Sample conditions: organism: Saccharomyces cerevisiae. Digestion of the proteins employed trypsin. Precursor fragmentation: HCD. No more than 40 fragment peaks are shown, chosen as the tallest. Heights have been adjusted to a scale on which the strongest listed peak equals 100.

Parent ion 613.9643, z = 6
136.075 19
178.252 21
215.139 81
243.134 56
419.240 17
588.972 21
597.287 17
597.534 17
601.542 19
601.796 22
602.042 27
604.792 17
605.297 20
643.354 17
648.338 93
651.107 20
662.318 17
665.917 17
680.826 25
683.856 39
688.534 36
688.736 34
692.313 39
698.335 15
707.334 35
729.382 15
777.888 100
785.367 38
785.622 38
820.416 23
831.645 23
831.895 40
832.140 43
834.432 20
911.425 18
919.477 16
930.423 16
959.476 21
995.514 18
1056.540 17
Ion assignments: 136.08 is Imm-Y | 215.14 is a2 | 243.13 is b2 | 605.30 is b11-NH3²⁺ | 680.83 is y12²⁺ | 729.38 is y7 | 785.37 is y14-H2O²⁺ | 911.43 is y16-H2O²⁺
ID: LELGQGQYHSIEHYALHDNIMEEIEGPKDANK
Confidence: 0.60
Precursor neutral mass: 3677.742 Da